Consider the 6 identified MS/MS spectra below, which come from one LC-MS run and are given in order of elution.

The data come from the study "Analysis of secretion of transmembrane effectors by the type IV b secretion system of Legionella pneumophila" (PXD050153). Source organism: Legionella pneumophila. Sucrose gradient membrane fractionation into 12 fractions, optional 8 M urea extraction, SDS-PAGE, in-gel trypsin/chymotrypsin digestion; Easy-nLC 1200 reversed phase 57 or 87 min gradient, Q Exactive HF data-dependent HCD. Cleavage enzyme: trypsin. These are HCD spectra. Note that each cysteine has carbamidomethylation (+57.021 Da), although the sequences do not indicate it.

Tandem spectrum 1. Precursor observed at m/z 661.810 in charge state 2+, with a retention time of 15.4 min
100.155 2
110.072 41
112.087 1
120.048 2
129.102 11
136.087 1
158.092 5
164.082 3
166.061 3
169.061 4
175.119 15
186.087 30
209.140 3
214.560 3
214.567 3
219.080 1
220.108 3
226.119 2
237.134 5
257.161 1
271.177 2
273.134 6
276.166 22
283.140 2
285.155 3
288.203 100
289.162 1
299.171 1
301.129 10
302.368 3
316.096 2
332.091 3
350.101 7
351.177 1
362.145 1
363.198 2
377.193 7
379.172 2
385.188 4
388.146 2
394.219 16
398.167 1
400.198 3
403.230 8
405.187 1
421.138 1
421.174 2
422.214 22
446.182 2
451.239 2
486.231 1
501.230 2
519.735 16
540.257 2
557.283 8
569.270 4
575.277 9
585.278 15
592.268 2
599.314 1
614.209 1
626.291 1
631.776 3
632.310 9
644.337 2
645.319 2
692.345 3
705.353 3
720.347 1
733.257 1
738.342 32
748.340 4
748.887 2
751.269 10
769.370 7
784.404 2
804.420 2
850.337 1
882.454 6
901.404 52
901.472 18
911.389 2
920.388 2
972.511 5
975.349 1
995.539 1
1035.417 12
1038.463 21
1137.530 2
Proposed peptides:
  ANVHYYGDDIR | high
Formula: C58H83N17O19; Theoretical neutral mass: 1321.6051 Da; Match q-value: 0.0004
Assignments:
m/z 110.072: imm. H
m/z 112.087: imm. R-NH3
m/z 158.092: a2
m/z 169.061: b2-NH3
m/z 175.119: y1
m/z 186.087: b2
m/z 209.140: internal VH-CO
m/z 237.134: internal VH
m/z 257.161: a3
m/z 271.177: y2-NH3
m/z 273.134: internal HY-CO
m/z 285.155: b3
m/z 288.203: y2
m/z 301.129: internal HY
m/z 351.177: internal NVH
m/z 394.219: a4
m/z 400.198: internal VHY
m/z 403.230: y3
m/z 405.187: b4-NH3
m/z 422.214: b4
m/z 501.230: y4-NH3
m/z 519.735: y8++
m/z 557.283: a5
m/z 569.270: y9++
m/z 575.277: y5
m/z 585.278: b5
m/z 626.291: y10++
m/z 720.347: a6
m/z 738.342: y6
m/z 748.340: b6
m/z 901.404: y7
m/z 920.388: b8
m/z 1035.417: b9
m/z 1038.463: y8
m/z 1137.530: y9

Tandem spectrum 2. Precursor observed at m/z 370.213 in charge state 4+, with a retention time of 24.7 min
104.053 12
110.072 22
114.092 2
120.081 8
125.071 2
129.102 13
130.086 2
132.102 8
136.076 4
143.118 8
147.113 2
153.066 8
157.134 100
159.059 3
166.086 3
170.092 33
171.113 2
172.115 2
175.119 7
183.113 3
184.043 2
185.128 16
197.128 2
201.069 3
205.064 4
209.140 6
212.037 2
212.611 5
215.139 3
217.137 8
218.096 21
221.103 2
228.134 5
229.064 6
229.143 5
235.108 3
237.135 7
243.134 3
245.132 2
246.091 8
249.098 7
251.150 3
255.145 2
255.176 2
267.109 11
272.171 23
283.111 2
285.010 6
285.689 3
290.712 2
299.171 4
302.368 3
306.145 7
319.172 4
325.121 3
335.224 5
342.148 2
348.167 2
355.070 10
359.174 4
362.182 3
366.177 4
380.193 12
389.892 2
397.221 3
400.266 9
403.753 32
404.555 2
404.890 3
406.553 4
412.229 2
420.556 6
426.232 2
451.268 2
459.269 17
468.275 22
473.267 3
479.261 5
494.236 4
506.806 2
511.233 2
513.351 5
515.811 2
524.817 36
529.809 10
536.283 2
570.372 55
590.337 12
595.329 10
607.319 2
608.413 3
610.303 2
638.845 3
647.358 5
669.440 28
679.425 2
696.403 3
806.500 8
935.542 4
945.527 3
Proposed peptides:
  AINMLEHVGLKPR | high
Formula: C65H112N20O17S; Theoretical neutral mass: 1476.8235 Da; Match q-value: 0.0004; From protein: Lipoprotein-releasing system ATP-binding protein LolD (lolD, Q5ZT78)
Assignments:
m/z 104.053: imm. M
m/z 110.072: imm. H
m/z 143.118: internal GL-CO
m/z 157.134: a2
m/z 171.113: internal GL
m/z 175.119: y1
m/z 185.128: b2
m/z 209.140: internal HV-CO
m/z 215.139: internal LE-CO
m/z 217.137: internal ML-CO
m/z 218.096: internal NM-CO
m/z 228.134: internal IN
m/z 237.135: internal HV
m/z 243.134: internal LE
m/z 245.132: internal ML
m/z 246.091: internal NM
m/z 249.098: internal EH-H2O
m/z 255.145: y2-NH3
m/z 267.109: internal EH
m/z 272.171: y2
m/z 285.689: y5++
m/z 299.171: b3
m/z 335.224: y6++
m/z 348.167: internal EHV-H2O
m/z 359.174: internal INM
m/z 362.182: internal LEH-H2O
m/z 366.177: internal EHV
m/z 380.193: internal LEH
m/z 400.266: y3
m/z 403.753: y7++
m/z 459.269: y8-H2O++
m/z 468.275: y8++
m/z 479.261: internal LEHV
m/z 511.233: internal MLEH
m/z 513.351: y4
m/z 515.811: y9-H2O++
m/z 524.817: y9++
m/z 570.372: y5
m/z 590.337: y10++
m/z 595.329: b11-NH3++
m/z 638.845: y11-NH3++
m/z 647.358: y11++
m/z 669.440: y6
m/z 806.500: y7
m/z 935.542: y8

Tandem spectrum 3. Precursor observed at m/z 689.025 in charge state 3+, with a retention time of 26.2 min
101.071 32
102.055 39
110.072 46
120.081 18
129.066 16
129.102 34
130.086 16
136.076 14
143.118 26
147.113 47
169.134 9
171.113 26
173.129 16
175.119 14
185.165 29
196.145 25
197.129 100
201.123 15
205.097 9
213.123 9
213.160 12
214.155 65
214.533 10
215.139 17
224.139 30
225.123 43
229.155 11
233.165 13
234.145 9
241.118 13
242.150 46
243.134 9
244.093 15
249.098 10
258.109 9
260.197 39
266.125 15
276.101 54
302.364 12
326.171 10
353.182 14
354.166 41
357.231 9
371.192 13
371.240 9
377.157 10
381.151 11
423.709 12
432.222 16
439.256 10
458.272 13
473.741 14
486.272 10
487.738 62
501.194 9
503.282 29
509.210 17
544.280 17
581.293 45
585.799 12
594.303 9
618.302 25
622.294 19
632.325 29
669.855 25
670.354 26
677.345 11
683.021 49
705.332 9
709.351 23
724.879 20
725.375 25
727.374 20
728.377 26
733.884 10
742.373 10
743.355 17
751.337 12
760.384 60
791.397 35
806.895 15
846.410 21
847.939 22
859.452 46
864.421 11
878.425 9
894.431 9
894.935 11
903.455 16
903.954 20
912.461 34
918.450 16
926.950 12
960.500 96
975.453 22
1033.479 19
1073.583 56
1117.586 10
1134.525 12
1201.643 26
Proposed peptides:
  QLEIDQHQITVQENEIK | high
Formula: C88H145N25O32; Theoretical neutral mass: 2064.0487 Da; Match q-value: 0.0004
Assignments:
m/z 101.071: a1
m/z 102.055: imm. E
m/z 110.072: imm. H
m/z 129.102: y1-H2O
m/z 130.086: y1-NH3
m/z 147.113: y1
m/z 173.129: internal TV-CO
m/z 197.129: internal IT-H2O
m/z 201.123: internal TV
m/z 214.155: a2
m/z 215.139: internal IT
m/z 224.139: b2-H2O
m/z 225.123: b2-NH3
m/z 242.150: b2
m/z 243.134: internal LE
m/z 244.093: internal DQ
m/z 258.109: internal QE
m/z 260.197: y2
m/z 266.125: internal QH
m/z 353.182: b3-H2O
m/z 354.166: b3-NH3
m/z 371.192: b3
m/z 381.151: internal DQH
m/z 423.709: b7-H2O++
m/z 487.738: b8-H2O++
m/z 501.194: internal QENE
m/z 503.282: y4
m/z 509.210: internal DQHQ
m/z 544.280: b9-H2O++
m/z 581.293: b5-H2O
m/z 632.325: y5
m/z 669.855: y11++
m/z 670.354: y11++ 13C
m/z 683.021: prec-H2O+++
m/z 709.351: b6-H2O
m/z 724.879: y12-H2O++
m/z 725.375: y12-NH3++
m/z 733.884: y12++
m/z 742.373: y6-H2O
m/z 743.355: y6-NH3
m/z 760.384: y6
m/z 791.397: y13++
m/z 846.410: b7-H2O
m/z 847.939: y14++
m/z 859.452: y7
m/z 864.421: b7
m/z 894.431: b15-H2O++
m/z 894.935: b15-H2O++ 13C
m/z 903.455: y15-H2O++
m/z 903.954: y15-NH3++
m/z 912.461: y15++
m/z 960.500: y8
m/z 975.453: b8-NH3
m/z 1073.583: y9
m/z 1201.643: y10

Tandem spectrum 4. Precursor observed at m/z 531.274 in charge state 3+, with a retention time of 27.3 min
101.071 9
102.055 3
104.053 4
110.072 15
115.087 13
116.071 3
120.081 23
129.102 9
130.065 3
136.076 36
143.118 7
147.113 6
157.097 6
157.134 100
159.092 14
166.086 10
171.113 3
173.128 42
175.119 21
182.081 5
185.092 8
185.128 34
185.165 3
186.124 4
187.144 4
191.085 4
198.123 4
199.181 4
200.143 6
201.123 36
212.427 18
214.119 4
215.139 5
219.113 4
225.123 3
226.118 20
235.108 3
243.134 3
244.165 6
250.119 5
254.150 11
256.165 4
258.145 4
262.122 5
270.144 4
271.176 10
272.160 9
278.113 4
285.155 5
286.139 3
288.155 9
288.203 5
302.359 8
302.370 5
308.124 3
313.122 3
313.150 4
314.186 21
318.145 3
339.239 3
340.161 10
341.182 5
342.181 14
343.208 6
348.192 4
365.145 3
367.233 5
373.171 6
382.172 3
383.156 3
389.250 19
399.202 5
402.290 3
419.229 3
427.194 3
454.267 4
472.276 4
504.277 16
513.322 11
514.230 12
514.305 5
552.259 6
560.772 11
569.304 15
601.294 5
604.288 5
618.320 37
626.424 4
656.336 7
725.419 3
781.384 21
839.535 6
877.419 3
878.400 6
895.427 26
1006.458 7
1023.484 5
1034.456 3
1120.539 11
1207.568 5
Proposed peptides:
  AISISPQNYNDTLR | high
Formula: C68H110N20O24; Theoretical neutral mass: 1590.8002 Da; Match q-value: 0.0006
Assignments:
m/z 101.071: imm. Q
m/z 136.076: imm. Y
m/z 157.097: internal SP-CO
m/z 157.134: a2
m/z 173.128: internal IS-CO
m/z 175.119: y1
m/z 185.092: internal SP
m/z 185.128: b2
m/z 186.124: y3-H2O++
m/z 187.144: internal TL-CO
m/z 198.123: internal PQ-CO
m/z 201.123: internal IS
m/z 215.139: internal TL
m/z 226.118: internal PQ
m/z 244.165: a3
m/z 250.119: internal NY-CO
m/z 254.150: b3-H2O
m/z 270.144: internal SIS-H2O
m/z 271.176: y2-NH3
m/z 272.160: b3
m/z 278.113: internal NY
m/z 288.155: internal SIS
m/z 288.203: y2
m/z 313.150: internal SPQ
m/z 340.161: internal PQN
m/z 367.233: b4-H2O
m/z 389.250: y3
m/z 427.194: internal SPQN
m/z 454.267: b5-H2O
m/z 472.276: b5
m/z 504.277: y4
m/z 552.259: y9-NH3++
m/z 560.772: y9++
m/z 601.294: y5-NH3
m/z 604.288: y10++
m/z 618.320: y5
m/z 781.384: y6
m/z 877.419: y7-H2O
m/z 878.400: y7-NH3
m/z 895.427: y7
m/z 1006.458: y8-NH3
m/z 1023.484: y8
m/z 1120.539: y9
m/z 1207.568: y10

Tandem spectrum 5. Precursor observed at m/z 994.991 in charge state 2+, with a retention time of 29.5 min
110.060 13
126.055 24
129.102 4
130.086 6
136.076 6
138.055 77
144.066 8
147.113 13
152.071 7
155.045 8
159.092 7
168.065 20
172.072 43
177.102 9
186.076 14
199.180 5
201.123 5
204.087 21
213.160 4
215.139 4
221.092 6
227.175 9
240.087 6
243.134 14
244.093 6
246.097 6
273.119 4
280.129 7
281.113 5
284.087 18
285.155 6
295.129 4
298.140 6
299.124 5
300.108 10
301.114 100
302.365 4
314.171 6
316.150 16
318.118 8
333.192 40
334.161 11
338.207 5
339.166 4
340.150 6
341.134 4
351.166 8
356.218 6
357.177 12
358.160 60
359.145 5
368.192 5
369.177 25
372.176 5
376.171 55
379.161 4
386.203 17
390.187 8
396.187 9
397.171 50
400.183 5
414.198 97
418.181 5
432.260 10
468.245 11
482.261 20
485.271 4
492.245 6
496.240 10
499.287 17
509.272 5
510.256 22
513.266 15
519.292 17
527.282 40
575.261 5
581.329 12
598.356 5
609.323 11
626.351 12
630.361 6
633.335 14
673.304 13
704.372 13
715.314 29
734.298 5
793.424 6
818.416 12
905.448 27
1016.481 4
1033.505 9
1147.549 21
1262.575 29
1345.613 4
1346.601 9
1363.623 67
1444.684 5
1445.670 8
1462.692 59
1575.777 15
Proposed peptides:
  GNELIVTDNQSNANSVWK | high
Formula: C84H133N25O31; Theoretical neutral mass: 1987.9599 Da; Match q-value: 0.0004; From protein: D-alanyl-D-alanine carboxypeptidase (dacB, A0A128MI71)
Assignments:
m/z 129.102: y1-H2O
m/z 130.086: y1-NH3
m/z 147.113: y1
m/z 155.045: b2-NH3
m/z 159.092: imm. W
m/z 172.072: b2
m/z 199.180: internal LI-CO
m/z 201.123: internal VT
m/z 213.160: internal IV
m/z 215.139: internal EL-CO
m/z 227.175: internal LI
m/z 243.134: internal EL
m/z 244.093: internal NE
m/z 273.119: a3
m/z 284.087: b3-NH3
m/z 298.140: internal VTD-H2O
m/z 301.114: b3
m/z 316.150: internal VTD
m/z 333.192: y2
m/z 338.207: internal ELI-H2O
m/z 339.166: internal NEL-H2O
m/z 356.218: internal ELI
m/z 357.177: internal NEL
m/z 386.203: a4
m/z 396.187: b4-H2O
m/z 397.171: b4-NH3
m/z 414.198: b4
m/z 432.260: y3
m/z 499.287: a5
m/z 509.272: b5-H2O
m/z 510.256: b5-NH3
m/z 519.292: y4
m/z 527.282: b5
m/z 598.356: a6
m/z 609.323: b6-NH3
m/z 626.351: b6
m/z 633.335: y5
m/z 673.304: y12-H2O++
m/z 704.372: y6
m/z 818.416: y7
m/z 905.448: y8
m/z 1016.481: y9-NH3
m/z 1033.505: y9
m/z 1147.549: y10
m/z 1262.575: y11
m/z 1345.613: y12-H2O
m/z 1346.601: y12-NH3
m/z 1363.623: y12
m/z 1444.684: y13-H2O
m/z 1445.670: y13-NH3
m/z 1462.692: y13
m/z 1575.777: y14

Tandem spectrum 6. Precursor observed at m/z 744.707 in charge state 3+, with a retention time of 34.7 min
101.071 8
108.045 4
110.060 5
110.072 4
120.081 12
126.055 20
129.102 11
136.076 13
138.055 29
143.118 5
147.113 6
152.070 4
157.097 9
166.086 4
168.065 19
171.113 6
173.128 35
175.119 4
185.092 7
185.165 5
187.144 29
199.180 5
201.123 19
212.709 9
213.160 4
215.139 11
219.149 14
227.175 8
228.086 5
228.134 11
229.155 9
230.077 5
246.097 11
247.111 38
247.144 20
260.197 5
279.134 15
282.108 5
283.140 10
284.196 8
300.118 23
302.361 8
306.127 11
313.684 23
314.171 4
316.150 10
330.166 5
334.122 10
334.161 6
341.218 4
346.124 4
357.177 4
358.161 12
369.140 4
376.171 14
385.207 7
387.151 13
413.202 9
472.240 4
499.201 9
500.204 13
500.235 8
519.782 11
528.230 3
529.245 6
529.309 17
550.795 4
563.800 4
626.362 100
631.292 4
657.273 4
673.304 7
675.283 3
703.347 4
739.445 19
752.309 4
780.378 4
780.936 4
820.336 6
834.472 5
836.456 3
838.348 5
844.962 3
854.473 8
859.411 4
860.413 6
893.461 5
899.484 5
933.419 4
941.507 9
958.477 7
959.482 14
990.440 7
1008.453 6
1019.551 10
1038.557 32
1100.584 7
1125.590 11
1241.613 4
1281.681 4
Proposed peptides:
  TVESEEYLGVSPSDLPPSVAR | high
Formula: C97H154N24O36; Theoretical neutral mass: 2231.0958 Da; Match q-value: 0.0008
Assignments:
m/z 136.076: imm. Y
m/z 173.128: a2
m/z 175.119: y1
m/z 201.123: b2
m/z 282.108: internal PSD-H2O
m/z 300.118: internal PSD
m/z 313.684: y6++
m/z 316.150: internal VES
m/z 330.166: b3
m/z 346.124: internal ESE
m/z 387.151: internal SPSD
m/z 413.202: internal PSDL
m/z 519.782: y10++
m/z 528.230: b5-H2O
m/z 529.309: y5
m/z 626.362: y6
m/z 657.273: b6-H2O
m/z 675.283: b6
m/z 739.445: y7
m/z 820.336: b7-H2O
m/z 836.456: y8-H2O
m/z 838.348: b7
m/z 854.473: y8
m/z 933.419: b8-H2O
m/z 941.507: y9
m/z 990.440: b9-H2O
m/z 1008.453: b9
m/z 1038.557: y10
m/z 1125.590: y11
m/z 1281.681: y13